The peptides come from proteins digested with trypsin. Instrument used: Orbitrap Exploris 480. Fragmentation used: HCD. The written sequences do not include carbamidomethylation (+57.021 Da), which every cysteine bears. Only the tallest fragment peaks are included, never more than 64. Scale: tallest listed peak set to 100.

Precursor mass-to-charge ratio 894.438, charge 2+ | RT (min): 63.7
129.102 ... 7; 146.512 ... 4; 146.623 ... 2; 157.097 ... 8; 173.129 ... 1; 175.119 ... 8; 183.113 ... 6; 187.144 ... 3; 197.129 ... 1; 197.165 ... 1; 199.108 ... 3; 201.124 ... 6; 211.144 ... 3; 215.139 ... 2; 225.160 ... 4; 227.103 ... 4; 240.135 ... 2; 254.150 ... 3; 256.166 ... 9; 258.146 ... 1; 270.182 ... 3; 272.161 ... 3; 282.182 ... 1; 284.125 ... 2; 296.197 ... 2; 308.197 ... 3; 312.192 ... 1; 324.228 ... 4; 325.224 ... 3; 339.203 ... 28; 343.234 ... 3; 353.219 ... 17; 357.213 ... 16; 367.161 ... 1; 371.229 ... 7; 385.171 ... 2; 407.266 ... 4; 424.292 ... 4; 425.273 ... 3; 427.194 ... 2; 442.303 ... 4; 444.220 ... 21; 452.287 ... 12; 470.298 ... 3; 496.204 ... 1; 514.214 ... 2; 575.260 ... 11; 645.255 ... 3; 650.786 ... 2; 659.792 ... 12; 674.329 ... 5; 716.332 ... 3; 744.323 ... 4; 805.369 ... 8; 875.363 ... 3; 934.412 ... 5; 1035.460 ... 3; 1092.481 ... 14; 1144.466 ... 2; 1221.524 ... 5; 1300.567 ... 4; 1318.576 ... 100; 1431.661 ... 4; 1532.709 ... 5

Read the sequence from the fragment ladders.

The uncharged mass of the precursor at m/z 894.438 (2+) is 1786.861 Da.

y ions read from the C-terminal end; the starting point is water plus a proton (19.018):
y1 175.119: +156.101 = R
y? 444.220: +269.101 = an open gap
y? 575.260: +131.040 = M
y? 674.329: +99.069 = V
y? 805.369: +131.040 = M
y? 934.412: +129.043 = E
y? 1035.460: +101.048 = T
y? 1092.481: +57.021 = G
y? 1221.524: +129.043 = E
y? 1318.576: +97.052 = P
y? 1431.661: +113.085 = L/I
y? 1532.709: +101.048 = T
How far from the last y ion to MH+? 255.16 = possibly R + V (order not shown)

b series, read from the N-terminus, beginning at a proton (1.007):
b? 157.097: +156.090 = possibly R, or G + V (order not shown)
b? 256.166: +99.069 = V
b? 357.213: +101.047 = T
b? 470.298: +113.085 = L/I

These steps get as far as <156.090>VTLPEGTEMVM<269.101>R, leaving the gaps open. Leu and Ile weigh the same, so both are written L.

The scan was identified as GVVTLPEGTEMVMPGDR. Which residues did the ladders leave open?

156.090 = GV (calculated 156.090)
269.101 = PGD (calculated 269.101)
Total: 1786.859 Da calculated, 1786.861 Da from the precursor.

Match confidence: 99%
Interpreted peaks: 129.102 -> a2+, 157.097 -> b2+, 173.129 -> internal VT-CO, 175.119 -> y1+, 183.113 -> internal VT-H2O, 187.144 -> internal TL-CO, 197.129 -> internal TL-H2O, 199.108 -> internal PE-CO, 201.124 -> internal VT, 211.144 -> internal LP, 215.139 -> internal TL, 227.103 -> internal PE, 256.166 -> b3+, 284.125 -> internal PEG, 312.192 -> internal TLP, 339.203 -> b4-H2O+, 357.213 -> b4+, 385.171 -> internal PEGT, 427.194 -> y4-NH3+, 442.303 -> a5+, 444.220 -> y4+, 452.287 -> b5-H2O+, 470.298 -> b5+, 514.214 -> internal PEGTE, 575.260 -> y5+, 645.255 -> internal PEGTEM, 650.786 -> y12-H2O++, 659.792 -> y12++, 674.329 -> y6+, 716.332 -> y13++, 805.369 -> y7+, 934.412 -> y8+, 1035.460 -> y9+, 1092.481 -> y10+, 1221.524 -> y11+, 1300.567 -> y12-H2O+, 1318.576 -> y12+, 1431.661 -> y13+, 1532.709 -> y14+